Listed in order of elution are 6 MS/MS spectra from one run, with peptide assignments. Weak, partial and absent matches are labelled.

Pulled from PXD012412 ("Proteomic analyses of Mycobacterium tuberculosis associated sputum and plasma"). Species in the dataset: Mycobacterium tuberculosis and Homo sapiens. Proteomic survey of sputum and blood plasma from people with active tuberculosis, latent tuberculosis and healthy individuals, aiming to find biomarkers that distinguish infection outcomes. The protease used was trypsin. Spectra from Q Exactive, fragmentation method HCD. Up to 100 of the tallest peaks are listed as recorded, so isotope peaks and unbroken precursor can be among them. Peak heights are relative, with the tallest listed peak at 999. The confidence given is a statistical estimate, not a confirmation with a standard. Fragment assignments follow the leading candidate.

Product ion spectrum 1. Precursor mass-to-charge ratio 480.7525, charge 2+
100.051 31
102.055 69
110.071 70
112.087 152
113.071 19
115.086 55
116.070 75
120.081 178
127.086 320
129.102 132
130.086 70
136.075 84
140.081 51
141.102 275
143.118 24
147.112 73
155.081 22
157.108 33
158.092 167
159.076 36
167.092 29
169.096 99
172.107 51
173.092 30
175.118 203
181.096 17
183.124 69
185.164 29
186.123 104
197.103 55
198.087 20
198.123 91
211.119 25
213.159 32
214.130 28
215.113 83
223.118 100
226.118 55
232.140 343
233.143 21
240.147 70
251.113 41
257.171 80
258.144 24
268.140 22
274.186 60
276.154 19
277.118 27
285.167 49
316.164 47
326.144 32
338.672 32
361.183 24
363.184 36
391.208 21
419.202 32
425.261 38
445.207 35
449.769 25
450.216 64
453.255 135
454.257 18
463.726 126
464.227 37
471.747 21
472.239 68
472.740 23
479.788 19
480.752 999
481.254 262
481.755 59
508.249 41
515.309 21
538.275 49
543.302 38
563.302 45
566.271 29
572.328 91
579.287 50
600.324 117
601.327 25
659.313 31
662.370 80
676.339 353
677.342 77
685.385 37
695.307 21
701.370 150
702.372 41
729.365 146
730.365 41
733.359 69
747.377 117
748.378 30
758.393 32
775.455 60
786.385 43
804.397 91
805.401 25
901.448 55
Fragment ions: 102.055 (imm. E), 112.087 (imm. R-NH3), 120.081 (imm. F), 157.108 (y1-H2O), 158.092 (y1-NH3), 175.118 (y1), 214.130 (b1), 215.113 (y2-NH3), 232.140 (y2), 233.143 (y2 M+1), 257.171 (a2), 268.140 (b2-NH3), 285.167 (b2), 316.164 (internal PAF), 338.672 (y6++), 361.183 (y3), 425.261 (a4), 445.207 (internal PAFE), 453.255 (b4), 454.257 (b4 M+1), 471.747 (prec-H2O++), 472.239 (prec-NH3++), 472.740 (prec-NH3++ M+1), 480.752 (prec++), 481.254 (prec++ M+1), 481.755 (prec++ M+2), 508.249 (y4), 572.328 (a5), 579.287 (y5), 600.324 (b5), 601.327 (b5 M+1), 659.313 (y6-NH3), 676.339 (y6), 677.342 (y6 M+1), 701.370 (a6), 702.372 (a6 M+1), 729.365 (b6), 730.365 (b6 M+1), 747.377 (y7), 748.378 (y7 M+1), 758.393 (a7), 786.385 (b7)
Best match: [Carbamidomethyl]-RAPAFEGR
Est. probability: 85%
Monoisotopic mass: 959.4937 Da
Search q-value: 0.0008

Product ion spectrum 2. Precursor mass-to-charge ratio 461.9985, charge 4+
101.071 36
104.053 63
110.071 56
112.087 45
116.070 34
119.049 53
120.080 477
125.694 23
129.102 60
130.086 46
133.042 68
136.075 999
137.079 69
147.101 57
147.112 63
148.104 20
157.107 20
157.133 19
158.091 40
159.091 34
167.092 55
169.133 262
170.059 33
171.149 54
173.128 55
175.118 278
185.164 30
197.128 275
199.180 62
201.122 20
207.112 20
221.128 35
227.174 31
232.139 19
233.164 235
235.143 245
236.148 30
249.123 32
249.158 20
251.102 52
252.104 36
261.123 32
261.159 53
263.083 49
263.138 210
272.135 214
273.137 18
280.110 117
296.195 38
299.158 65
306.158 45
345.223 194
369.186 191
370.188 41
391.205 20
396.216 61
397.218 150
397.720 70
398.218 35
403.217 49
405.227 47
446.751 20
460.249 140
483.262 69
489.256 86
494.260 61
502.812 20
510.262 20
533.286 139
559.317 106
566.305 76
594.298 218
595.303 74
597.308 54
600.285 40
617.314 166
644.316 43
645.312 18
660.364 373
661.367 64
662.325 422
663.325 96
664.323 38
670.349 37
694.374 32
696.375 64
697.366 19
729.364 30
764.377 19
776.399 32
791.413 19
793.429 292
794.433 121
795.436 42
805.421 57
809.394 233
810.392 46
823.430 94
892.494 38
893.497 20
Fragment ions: 101.071 (imm. Q), 110.071 (imm. H), 112.087 (imm. R-NH3), 136.075 (imm. Y), 137.079 (imm. Y M+1), 157.107 (y1-H2O), 158.091 (y1-NH3), 175.118 (y1), 272.135 (b2), 273.137 (b2 M+1), 296.195 (internal PVV), 299.158 (y4++), 369.186 (b3), 370.188 (b3 M+1), 397.218 (y6++), 397.720 (y6++ M+1), 398.218 (y6++ M+2), 446.751 (y7++), 460.249 (y3), 566.305 (a5), 594.298 (b5), 595.303 (b5 M+1), 597.308 (y4), 696.375 (y5), 776.399 (y6-NH3), 793.429 (y6), 794.433 (y6 M+1), 795.436 (y6 M+2), 892.494 (y7), 893.497 (y7 M+1)
Best match: RDPPQYPVVPVHLD[Carbamidomethyl]R
Est. probability: 65%
Other candidates: RDPPQYPVVPVH[Carbamidomethyl]LDR - 5%
Localization is not certain.

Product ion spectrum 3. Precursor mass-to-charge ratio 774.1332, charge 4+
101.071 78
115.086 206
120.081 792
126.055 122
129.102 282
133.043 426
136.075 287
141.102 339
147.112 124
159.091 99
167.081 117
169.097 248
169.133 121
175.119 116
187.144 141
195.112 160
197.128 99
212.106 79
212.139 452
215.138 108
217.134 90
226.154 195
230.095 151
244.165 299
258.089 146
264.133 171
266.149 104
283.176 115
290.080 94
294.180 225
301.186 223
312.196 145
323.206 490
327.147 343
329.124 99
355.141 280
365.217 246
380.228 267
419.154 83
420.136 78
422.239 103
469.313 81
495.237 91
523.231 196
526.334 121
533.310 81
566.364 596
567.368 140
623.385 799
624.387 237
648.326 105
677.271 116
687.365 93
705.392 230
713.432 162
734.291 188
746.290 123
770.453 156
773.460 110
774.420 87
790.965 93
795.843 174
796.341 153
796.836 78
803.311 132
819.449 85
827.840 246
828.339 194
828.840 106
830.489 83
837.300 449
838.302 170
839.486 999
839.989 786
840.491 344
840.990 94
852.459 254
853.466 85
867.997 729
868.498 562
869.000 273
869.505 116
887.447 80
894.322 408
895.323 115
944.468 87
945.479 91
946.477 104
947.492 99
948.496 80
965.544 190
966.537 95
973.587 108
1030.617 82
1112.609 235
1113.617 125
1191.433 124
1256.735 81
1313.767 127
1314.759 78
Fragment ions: nothing assigned
Best match: unidentified

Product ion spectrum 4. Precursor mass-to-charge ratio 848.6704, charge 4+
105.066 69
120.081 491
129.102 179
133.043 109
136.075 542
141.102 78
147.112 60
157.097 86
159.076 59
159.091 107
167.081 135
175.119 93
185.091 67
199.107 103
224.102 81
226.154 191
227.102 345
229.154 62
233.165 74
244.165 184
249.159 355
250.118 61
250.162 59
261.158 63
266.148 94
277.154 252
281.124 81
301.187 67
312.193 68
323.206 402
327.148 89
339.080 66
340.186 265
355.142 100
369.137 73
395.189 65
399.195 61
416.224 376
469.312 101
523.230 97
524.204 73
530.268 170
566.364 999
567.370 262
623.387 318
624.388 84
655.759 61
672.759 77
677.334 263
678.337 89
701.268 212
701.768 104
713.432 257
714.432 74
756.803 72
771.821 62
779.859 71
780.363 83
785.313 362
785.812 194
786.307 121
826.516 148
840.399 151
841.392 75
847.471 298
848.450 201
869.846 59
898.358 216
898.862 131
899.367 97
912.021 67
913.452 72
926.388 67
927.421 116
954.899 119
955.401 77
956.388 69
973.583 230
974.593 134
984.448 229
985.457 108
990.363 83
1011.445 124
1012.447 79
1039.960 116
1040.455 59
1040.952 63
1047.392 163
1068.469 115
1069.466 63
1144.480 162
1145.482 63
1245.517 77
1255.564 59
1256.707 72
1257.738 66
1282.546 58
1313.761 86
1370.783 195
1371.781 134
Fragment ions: 120.081 (imm. F), 129.102 (y1-H2O), 133.043 (imm. C(cam)), 147.112 (y1), 226.154 (y2-H2O), 244.165 (y2), 266.148 (internal PAP), 323.206 (internal PPK), 340.186 (internal PEL), 355.142 (internal C[Carbamidomethyl]PP), 395.189 (internal PAPE), 469.312 (y4), 523.230 (internal PPC[Carbamidomethyl]PA), 524.204 (b8++), 566.364 (y5), 567.370 (y5 M+1), 701.268 (b11++), 701.768 (b11++ M+1), 713.432 (y6), 714.432 (y6 M+1), 785.313 (b13++), 785.812 (b13++ M+1), 786.307 (b13++ M+2), 826.516 (y7), 898.358 (b15++), 898.862 (b15++ M+1), 899.367 (b15++ M+2), 912.021 (y17++), 954.899 (b16++), 955.401 (b16++ M+1), 973.583 (y8), 974.593 (y8 M+1), 1011.445 (b17++), 1039.960 (b18++), 1040.455 (b18++ M+1), 1040.952 (b18++ M+2), 1047.392 (b8), 1068.469 (b19++), 1313.761 (y12), 1370.783 (y13), 1371.781 (y13 M+1)
Best match: SC[Carbamidomethyl]DKTH[Carbamidomethyl]TC[Carbamidomethyl]PPC[Carbamidomethyl]PAPELLGGPSVFLFPPKPK
Est. probability: 50%
Other candidates: SC[Carbamidomethyl]D[Carbamidomethyl]KTHTC[Carbamidomethyl]PPC[Carbamidomethyl]PAPELLGGPSVFLFPPKPK - 10%; SC[Carbamidomethyl]DK[Carbamidomethyl]THTC[Carbamidomethyl]PPC[Carbamidomethyl]PAPELLGGPSVFLFPPKPK - 10%
Localization is not certain.

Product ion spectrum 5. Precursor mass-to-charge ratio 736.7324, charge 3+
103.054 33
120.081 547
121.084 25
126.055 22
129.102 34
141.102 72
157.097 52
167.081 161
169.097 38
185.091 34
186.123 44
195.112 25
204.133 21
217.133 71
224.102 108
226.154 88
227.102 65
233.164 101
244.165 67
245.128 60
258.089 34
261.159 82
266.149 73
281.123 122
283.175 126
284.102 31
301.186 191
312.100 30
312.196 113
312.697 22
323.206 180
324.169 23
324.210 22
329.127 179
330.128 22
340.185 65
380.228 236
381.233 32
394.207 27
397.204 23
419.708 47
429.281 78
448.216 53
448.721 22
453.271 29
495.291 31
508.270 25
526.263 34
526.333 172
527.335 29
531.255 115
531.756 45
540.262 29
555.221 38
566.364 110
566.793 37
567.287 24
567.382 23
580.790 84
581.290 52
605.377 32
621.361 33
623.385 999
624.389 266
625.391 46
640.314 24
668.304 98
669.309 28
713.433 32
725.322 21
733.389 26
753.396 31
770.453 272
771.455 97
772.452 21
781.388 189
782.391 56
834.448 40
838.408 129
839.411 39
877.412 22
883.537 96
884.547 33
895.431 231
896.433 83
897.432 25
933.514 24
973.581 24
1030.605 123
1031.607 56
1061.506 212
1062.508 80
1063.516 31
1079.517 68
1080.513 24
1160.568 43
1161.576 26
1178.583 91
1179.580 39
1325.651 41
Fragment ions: 120.081 (imm. F), 121.084 (imm. F M+1), 141.102 (internal PA-CO), 157.097 (internal PS-CO), 167.081 (internal PS-H2O), 169.097 (internal PA), 185.091 (internal PS), 186.123 (y1-H2O), 195.112 (internal PP), 204.133 (y1), 217.133 (internal FP-CO), 226.154 (internal PK), 227.102 (internal PE), 233.164 (internal FL-CO), 245.128 (internal FP), 258.089 (b2), 261.159 (internal FL), 266.149 (internal PAP), 283.175 (y2-H2O), 301.186 (y2), 312.196 (y5++), 312.697 (y5++ M+1), 323.206 (internal PPK), 324.210 (internal PPK M+1), 329.127 (b3), 330.128 (b3 M+1), 340.185 (internal PEL), 429.281 (y3), 453.271 (internal PELL), 526.333 (y4), 527.335 (y4 M+1), 555.221 (b5), 621.361 (internal PAPELL), 623.385 (y5), 624.389 (y5 M+1), 625.391 (y5 M+2), 640.314 (a6), 668.304 (b6), 669.309 (b6 M+1), 753.396 (a7), 770.453 (y6), 771.455 (y6 M+1), 772.452 (y6 M+2), 781.388 (b7), 782.391 (b7 M+1), 838.408 (b8), 839.411 (b8 M+1), 877.412 (b9-H2O), 883.537 (y7), 884.547 (y7 M+1), 895.431 (b9), 896.433 (b9 M+1), 897.432 (b9 M+2), 1030.605 (y8), 1031.607 (y8 M+1), 1061.506 (b11-H2O), 1062.508 (b11-H2O M+1), 1063.516 (b11-H2O M+2), 1079.517 (b11), 1080.513 (b11 M+1), 1160.568 (b12-H2O), 1161.576 (b12-H2O M+1), 1178.583 (b12), 1179.580 (b12 M+1), 1325.651 (b13)
Best match: C[Carbamidomethyl]PAPELLGGPSVFLFPPKPK[Carbamidomethyl]
Est. probability: 40%
Other candidates: C[Carbamidomethyl]PAPELLGGPSVFLFPPK[Carbamidomethyl]PK - 30%
Localization is not certain.

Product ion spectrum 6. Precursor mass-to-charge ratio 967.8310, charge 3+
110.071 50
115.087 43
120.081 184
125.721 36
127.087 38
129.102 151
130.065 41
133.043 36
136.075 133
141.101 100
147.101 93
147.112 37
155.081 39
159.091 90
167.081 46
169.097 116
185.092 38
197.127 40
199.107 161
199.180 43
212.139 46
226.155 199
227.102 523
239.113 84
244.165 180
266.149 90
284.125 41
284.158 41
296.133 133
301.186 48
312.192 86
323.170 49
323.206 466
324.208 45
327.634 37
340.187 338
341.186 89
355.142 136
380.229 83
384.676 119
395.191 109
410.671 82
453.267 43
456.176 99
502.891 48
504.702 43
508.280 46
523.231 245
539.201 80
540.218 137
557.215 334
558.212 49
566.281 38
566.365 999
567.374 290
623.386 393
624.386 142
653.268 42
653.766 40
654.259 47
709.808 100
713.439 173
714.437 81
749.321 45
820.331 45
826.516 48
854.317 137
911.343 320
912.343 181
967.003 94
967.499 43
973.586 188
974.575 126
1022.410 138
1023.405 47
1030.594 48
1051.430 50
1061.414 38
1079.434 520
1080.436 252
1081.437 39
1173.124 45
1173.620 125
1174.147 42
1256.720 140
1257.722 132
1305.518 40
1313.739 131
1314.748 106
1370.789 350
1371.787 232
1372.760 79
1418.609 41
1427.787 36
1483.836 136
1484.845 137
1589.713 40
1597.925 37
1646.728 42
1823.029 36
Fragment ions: 110.071 (imm. H), 120.081 (imm. F), 127.087 (internal GP-CO), 129.102 (y1-H2O), 133.043 (imm. C(cam)), 141.101 (internal PA-CO), 147.112 (y1), 155.081 (internal GP), 167.081 (internal PS-H2O), 169.097 (internal PA), 185.092 (internal PS), 199.107 (internal PE-CO), 226.155 (y2-H2O), 227.102 (internal PE), 244.165 (y2), 266.149 (internal PAP), 284.158 (internal PSV), 296.133 (b2), 323.206 (internal PPK), 324.208 (internal PPK M+1), 327.634 (b5++), 340.187 (internal PEL), 355.142 (internal C[Carbamidomethyl]PP), 395.191 (internal PAPE), 453.267 (internal PELL), 456.176 (b7++), 504.702 (b8++), 523.231 (internal PPC[Carbamidomethyl]PA), 539.201 (b4-H2O), 540.218 (b9++), 557.215 (b4), 566.365 (y5), 653.268 (b11++), 653.766 (b11++ M+1), 654.259 (b5), 709.808 (b12++), 713.439 (y6), 714.437 (y6 M+1), 826.516 (y7), 911.343 (b7), 912.343 (b7 M+1), 973.586 (y8), 1061.414 (b9-H2O), 1079.434 (b9), 1080.436 (b9 M+1), 1081.437 (b9 M+2), 1173.124 (y22++), 1256.720 (y11), 1257.722 (y11 M+1), 1305.518 (b11), 1313.739 (y12), 1314.748 (y12 M+1), 1370.789 (y13), 1371.787 (y13 M+1), 1418.609 (b12), 1483.836 (y14), 1484.845 (y14 M+1), 1823.029 (y17)
Best match: TH[Carbamidomethyl]TC[Carbamidomethyl]PPC[Carbamidomethyl]PAPELLGGPSVFLFPPKPK
Est. probability: 70%